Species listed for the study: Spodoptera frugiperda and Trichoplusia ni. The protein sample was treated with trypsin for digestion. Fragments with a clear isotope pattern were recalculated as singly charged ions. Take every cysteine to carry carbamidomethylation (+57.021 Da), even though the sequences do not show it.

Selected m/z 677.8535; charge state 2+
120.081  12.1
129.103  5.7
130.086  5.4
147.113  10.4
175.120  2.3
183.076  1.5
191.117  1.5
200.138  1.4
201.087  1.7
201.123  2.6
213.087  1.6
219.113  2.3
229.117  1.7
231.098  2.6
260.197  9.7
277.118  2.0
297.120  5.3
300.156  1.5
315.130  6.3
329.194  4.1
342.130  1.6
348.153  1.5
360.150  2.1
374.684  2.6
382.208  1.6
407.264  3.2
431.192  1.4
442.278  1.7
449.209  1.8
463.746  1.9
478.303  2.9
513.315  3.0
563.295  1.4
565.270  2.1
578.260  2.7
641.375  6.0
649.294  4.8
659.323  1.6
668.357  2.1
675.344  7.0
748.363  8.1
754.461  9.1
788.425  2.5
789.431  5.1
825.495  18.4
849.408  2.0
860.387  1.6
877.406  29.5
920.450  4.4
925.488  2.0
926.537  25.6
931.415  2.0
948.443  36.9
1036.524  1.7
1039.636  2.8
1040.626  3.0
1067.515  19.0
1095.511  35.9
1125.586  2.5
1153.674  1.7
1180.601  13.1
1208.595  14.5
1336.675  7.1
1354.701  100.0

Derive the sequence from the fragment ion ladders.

The precursor m/z of 677.8535 at charge 2+ translates to a neutral mass of 1353.692 Da.

The y series is read from the C-terminus and starts from water plus a proton (19.018):
y1 147.113: +128.095 = K
y2 260.197: +113.084 = L/I
y3 407.264: +147.067 = F
y4 478.303: +71.039 = A
From the last y ion to the intact peptide (MH+): 876.40 = an unassigned stretch

Reading from the N-terminal end, the b series starts at a proton (1.007):
b? 578.260: +577.253 = an unassigned stretch
b? 649.294: +71.034 = A
b? 748.363: +99.069 = V
b? 877.406: +129.043 = E
b? 948.443: +71.037 = A
b? 1095.511: +147.068 = F
b? 1208.595: +113.084 = L/I
What remains between the final b ion and the whole peptide (MH+, less water)? 128.09 = K

These singly charged ions give only part of the sequence: (577.253 Da)AVEAFLK. Read L as L or I.

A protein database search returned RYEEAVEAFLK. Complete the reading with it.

The gap of 577.253 is RYEE, calculated 577.250.
The peptide's calculated mass is 1353.693 Da.

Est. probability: 99%
What each peak is: [(120.081, "immonium F"), (129.103, "y1-H2O"), (130.086, "y1-NH3"), (147.113, "y1"), (183.076, "internal EA-H2O"), (191.117, "internal AF-CO"), (201.087, "internal EA"), (201.123, "internal VE-CO"), (219.113, "internal AF"), (229.117, "internal VE"), (260.197, "y2"), (300.156, "internal EAV"), (348.153, "internal EAF"), (374.684, "b6++"), (407.264, "y3"), (478.303, "y4"), (578.260, "b4"), (649.294, "b5"), (748.363, "b6"), (849.408, "a7"), (860.387, "b7-NH3"), (877.406, "b7"), (920.450, "a8"), (931.415, "b8-NH3"), (948.443, "b8"), (1067.515, "a9"), (1095.511, "b9"), (1180.601, "a10"), (1208.595, "b10"), (1354.701, "parent")]